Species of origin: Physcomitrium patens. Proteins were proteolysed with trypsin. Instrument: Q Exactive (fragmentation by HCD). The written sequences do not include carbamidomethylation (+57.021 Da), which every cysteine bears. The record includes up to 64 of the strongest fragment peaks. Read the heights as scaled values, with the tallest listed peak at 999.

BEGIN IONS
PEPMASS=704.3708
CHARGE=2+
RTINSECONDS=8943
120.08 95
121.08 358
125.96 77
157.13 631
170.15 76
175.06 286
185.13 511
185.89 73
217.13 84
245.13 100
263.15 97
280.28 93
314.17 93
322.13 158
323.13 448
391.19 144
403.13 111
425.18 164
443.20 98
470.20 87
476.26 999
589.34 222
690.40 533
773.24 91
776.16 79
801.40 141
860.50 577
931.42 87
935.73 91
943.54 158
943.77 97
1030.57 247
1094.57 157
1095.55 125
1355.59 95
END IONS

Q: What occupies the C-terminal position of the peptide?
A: That is arginine (R).

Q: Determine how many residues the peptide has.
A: 13 residues.

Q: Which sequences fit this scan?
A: ALESM(ox)GLTLPFGR (near certain, 99%)

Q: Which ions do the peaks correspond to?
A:
476.26 y4
157.13 a2
860.50 y8
690.40 y6
185.13 b2
1030.57 y10-CH4SO
589.34 y5
943.54 y9-CH4SO
1094.57 y10
245.13 internal-PF
120.08 immonium F
314.17 b3
217.13 internal-PF-CO

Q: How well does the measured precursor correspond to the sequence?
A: The m/z should be 704.3687 in theory, so the error is +3.0 ppm.

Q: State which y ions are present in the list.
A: y4, y5, y6, y8 and y10.

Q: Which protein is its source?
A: Serpin domain-containing protein (PHYPA_014885, A0A2K1JUA8), residues 343 to 355 (not unique: other genes encoding it, 1).